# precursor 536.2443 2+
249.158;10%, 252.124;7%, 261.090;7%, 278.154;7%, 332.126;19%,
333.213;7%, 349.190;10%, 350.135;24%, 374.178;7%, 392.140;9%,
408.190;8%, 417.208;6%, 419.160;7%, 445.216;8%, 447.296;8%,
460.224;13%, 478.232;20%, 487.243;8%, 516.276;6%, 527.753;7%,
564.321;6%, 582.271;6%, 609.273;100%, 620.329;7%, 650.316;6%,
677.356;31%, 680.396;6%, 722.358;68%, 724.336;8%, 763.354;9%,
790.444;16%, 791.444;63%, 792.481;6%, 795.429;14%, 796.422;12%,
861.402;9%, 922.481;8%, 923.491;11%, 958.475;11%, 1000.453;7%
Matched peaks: 278.154 = y2 +MK, 349.190 = y3 +A, 478.232 = y4 +E, 609.273 = y5 +M, 722.358 = y6 +I, 1000.453 = y8 +DY, 350.135 = b3 +ADY, 460.224 = y4-H2O, 332.126 = b3-H2O, 261.090 = ME internal
Call: ADYIMEAMK (confidence 0.99)
Chemical formula: C46H74N10O15S2; Calculated monoisotopic mass: 1070.4777 Da; Error: -3.4 ppm; Backbone bonds with an ion: 6 of 8; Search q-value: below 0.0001; From protein: Uncharacterized alpha-1,2-galactosyltransferase C637.06 (SPAC637.06, P78817); Order taken from the database: D2-Y3, M8-K9

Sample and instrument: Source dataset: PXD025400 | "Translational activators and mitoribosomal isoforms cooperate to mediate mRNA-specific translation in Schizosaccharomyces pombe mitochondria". The sample was obtained from Schizosaccharomyces pombe 927. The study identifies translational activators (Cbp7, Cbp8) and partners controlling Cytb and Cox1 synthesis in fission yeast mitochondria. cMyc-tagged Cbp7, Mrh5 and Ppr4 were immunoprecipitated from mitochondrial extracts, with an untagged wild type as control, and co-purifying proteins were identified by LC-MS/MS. Protease used: trypsin. The experiment used timsTOF Pro as its mass spectrometer.